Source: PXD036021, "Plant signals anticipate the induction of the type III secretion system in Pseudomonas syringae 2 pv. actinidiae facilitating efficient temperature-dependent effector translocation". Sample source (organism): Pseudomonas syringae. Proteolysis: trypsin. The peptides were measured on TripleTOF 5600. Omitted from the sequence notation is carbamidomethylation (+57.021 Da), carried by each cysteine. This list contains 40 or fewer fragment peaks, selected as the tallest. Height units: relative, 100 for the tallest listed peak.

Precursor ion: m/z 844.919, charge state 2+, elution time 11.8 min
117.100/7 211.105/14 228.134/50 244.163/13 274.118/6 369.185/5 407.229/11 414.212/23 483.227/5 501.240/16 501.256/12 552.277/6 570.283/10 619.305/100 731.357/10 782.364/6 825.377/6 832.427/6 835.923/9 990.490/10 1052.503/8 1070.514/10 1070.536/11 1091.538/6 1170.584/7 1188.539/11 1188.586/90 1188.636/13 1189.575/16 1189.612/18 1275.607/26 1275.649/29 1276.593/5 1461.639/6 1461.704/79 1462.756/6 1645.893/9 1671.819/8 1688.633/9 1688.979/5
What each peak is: 211.11 [b2-NH3], 228.13 [b2], 244.16 [y2], 274.12 [int WS], 407.23 [y3], 414.21 [b3], 483.23 [b4-H2O], 501.24 [b4], 619.31 [y5], 731.36 [y13^2], 832.43 [y7], 835.92 [precursor-H2O^2], 990.49 [y9], 1052.50 [b10-H2O], 1070.54 [b10], 1091.54 [y10], 1170.58 [y11-H2O], 1188.59 [y11], 1275.61 [y12], 1461.70 [y13]
Peptide: VQWSPTGTNVPDYPK 0.99
Modifications: none; Observed mass: 1687.823 Da; Order taken from the database: V1-Q2, G7-T8, N9-V10, P11-D12, P14-K15